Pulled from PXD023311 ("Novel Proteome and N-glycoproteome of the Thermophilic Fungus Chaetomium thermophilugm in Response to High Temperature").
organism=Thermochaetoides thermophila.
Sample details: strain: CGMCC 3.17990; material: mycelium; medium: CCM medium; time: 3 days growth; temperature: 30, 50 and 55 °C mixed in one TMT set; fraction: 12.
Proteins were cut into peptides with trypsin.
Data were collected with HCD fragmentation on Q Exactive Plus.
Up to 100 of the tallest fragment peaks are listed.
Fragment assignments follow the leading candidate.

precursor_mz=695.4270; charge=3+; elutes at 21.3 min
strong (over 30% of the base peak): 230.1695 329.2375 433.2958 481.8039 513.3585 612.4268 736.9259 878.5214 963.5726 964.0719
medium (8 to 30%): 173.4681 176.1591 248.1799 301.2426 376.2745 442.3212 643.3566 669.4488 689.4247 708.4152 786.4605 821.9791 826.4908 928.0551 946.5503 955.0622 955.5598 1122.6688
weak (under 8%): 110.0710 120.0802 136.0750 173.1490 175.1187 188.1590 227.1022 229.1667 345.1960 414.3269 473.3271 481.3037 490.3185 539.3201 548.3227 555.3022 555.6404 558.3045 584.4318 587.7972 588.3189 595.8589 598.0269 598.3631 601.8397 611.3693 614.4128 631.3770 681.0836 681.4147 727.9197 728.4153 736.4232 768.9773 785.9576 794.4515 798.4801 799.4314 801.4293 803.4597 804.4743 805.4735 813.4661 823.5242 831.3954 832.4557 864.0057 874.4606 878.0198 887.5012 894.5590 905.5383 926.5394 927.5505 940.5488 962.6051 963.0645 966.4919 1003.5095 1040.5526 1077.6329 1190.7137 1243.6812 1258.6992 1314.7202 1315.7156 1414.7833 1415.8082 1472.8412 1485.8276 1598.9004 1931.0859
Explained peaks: y1 +K(tmt) = 376.2745; y2 +G = 433.2958; y4 +K(tmt)D(cam) = 962.6051; y4++ = 481.8039; y5 +D = 1077.6329; y5++ = 539.3201; y6 +L = 1190.7137; y6++ = 595.8589; y7++ +A = 631.3770; y9++ +PG = 708.4152; y10 +G = 1472.8412; y10++ = 736.9259; y11++ +V = 786.4605; y12++ +A = 821.9791; y12+++ = 548.3227; y13++ +L = 878.5214; b1 +(tmt)-V = 329.2375; b2 +L = 442.3212; b3 +A = 513.3585; b4 +V = 612.4268; b5 +G = 669.4488; b7 +PG = 823.5242; b8 +A = 894.5590; b10 +LD = 1122.6688; b12++ +K(tmt)D(cam) = 826.4908; y3-NH3 = 588.3189; y10-H2O++ = 727.9197; y10-NH3++ = 728.4153; y12-NH3++ = 813.4661; a1 = 301.2426; a2 = 414.3269; a4 = 584.4318; precursor-H2O+++ = 689.4247; intact tag = 230.1695
Candidate: (tmt)-VLAVGPGALDK(tmt)D(cam)GK(tmt) (90%)
Molecular formula: C85[13C]12H165N20[15N]3O26 | Error: -0.9 ppm | Share of listed intensity explained: 56% | Cleavages seen: 11 of 13 | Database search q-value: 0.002 | Taxon: Chaetomium thermophilum | Neutral mass: 2083.259 Da | Residues the ladder does not order: P6-G7, K11-D12